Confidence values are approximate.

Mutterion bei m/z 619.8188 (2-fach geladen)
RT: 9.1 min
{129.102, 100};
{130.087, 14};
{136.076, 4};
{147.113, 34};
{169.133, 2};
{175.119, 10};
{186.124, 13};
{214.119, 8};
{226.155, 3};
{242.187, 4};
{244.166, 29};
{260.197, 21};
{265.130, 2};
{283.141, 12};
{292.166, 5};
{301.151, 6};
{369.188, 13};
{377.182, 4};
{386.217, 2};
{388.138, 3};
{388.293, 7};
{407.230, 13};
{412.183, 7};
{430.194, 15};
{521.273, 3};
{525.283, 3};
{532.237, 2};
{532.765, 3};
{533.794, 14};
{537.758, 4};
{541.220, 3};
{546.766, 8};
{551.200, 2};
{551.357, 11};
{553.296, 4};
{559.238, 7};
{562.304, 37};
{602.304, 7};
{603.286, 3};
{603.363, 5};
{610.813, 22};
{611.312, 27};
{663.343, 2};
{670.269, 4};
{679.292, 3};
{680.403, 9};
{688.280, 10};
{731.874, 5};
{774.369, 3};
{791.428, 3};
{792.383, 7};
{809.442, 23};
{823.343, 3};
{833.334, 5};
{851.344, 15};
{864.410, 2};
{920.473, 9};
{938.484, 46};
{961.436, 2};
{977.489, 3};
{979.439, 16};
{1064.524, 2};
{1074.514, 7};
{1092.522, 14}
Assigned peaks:
y1 147.113
y2 260.197
y3 388.293
y4 551.357
y5 680.403
y6 809.442
y7 938.484
y8²⁺ 533.794
y9²⁺ 562.304
b3 301.151
b4 430.194
b5 559.238
b6 688.280
b7 851.344
b8 979.439
b9 1092.522
b9²⁺ 546.766
y1-H2O 129.102
y1-NH3 130.087
y2-H2O 242.187
y6-H2O 791.428
y7-H2O 920.473
y8-NH3²⁺ 525.283
y9-H2O²⁺ 553.296
b3-H2O 283.141
b4-H2O 412.183
b6-H2O 670.269
b7-H2O 833.334
b8-H2O 961.436
b9-H2O 1074.514
b9-H2O²⁺ 537.758
a7 823.343
a9 1064.524
p-H2O²⁺ 610.813
internal GK 186.124
internal YK 292.166
internal EEE 388.138
internal EEEY 551.200
Y immonium 136.076
p-H2O²⁺ 13C 611.312
Candidates:
* DGKEEEYKIK (prob. 99%)
PTMs: none; Monoisotopic mass: 1237.6190 Da; Mass error: +3.2 ppm; Bond coverage: 9 of 9; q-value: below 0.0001; Order taken from the database: none

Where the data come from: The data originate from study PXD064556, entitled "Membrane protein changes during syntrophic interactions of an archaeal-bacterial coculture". Organisms in this study: Nitratidesulfovibrio vulgaris str. Hildenborough and Methanococcus maripaludis S2. Conditions of this sample: treatment: monoculture; material: whole cells; medium: CCMA medium, anaerobic, 37 °C; time: stationary phase. Proteolysis: trypsin. Mass spectrometer: Orbitrap Exploris 480. Fragmentation method: HCD.